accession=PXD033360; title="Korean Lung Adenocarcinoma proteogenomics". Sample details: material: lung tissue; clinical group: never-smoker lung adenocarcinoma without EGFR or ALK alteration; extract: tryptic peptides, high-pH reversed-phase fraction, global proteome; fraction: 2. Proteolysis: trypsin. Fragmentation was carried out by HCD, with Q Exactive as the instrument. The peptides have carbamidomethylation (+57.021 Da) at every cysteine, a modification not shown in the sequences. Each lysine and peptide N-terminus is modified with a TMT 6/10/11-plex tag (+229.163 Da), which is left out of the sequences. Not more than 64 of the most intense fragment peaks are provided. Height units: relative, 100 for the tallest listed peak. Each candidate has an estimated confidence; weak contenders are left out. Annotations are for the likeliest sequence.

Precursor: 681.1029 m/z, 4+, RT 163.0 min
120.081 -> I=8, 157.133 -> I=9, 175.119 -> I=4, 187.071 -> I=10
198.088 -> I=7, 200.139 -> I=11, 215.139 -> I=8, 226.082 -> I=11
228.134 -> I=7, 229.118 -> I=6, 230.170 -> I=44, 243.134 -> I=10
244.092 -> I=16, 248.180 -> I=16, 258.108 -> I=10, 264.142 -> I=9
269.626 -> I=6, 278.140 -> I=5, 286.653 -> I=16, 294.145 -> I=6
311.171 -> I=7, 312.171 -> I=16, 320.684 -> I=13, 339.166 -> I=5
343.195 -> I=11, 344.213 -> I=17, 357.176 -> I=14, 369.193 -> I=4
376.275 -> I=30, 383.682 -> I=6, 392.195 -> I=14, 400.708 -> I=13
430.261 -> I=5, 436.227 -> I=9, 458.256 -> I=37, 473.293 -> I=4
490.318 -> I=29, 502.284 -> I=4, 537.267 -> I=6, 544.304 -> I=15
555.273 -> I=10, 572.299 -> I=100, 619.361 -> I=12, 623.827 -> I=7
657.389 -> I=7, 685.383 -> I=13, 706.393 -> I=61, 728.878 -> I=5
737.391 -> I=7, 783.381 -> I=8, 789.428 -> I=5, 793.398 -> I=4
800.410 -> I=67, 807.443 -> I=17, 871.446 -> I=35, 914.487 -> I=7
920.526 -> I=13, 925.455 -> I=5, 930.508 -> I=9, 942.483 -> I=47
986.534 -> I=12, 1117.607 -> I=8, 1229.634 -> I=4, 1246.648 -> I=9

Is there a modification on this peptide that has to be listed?
Reportable modification: yes; oxidation on M14.

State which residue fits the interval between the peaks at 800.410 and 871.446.
Taking the difference yields 71.036, in agreement with alanine (A), residue mass 71.037.

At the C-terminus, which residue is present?
Lysine [K].

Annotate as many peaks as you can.
376.275 (y1+ +K); 490.318 (y2+ +N); 619.361 (y3+ +E); 706.393 (y4+ +S); 807.443 (y5+ +T); 920.526 (y6+ +L); 344.213 (b1+ +N); 458.256 (b2+ +N); 572.299 (b3+ +N); 685.383 (b4+ +I); 800.410 (b5+ +D); 871.446 (b6+ +A); 942.483 (b7+ +A); 473.293 (y2-NH3+); 789.428 (y5-H2O+); 1117.607 (y8-CH4SO+); 1246.648 (y9-CH4SO+); 555.273 (b3-NH3+); 783.381 (b5-NH3+); 925.455 (b7-NH3+); 430.261 (a2+); 544.304 (a3+); 657.389 (a4+); 914.487 (a7+); 187.071 (internal DA); 200.139 (internal NI-CO); 215.139 (internal LT); 226.082 (internal EN-H2O); 228.134 (internal NI); 229.118 (internal ID); 243.134 (internal IE); 244.092 (internal EN); 258.108 (internal DAA); 339.166 (internal IEN-H2O); 357.176 (internal IEN); 230.170 (tag ion)

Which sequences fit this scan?
NNNIDAAIENIENM[Oxidation]LTSENK
Probability: 99%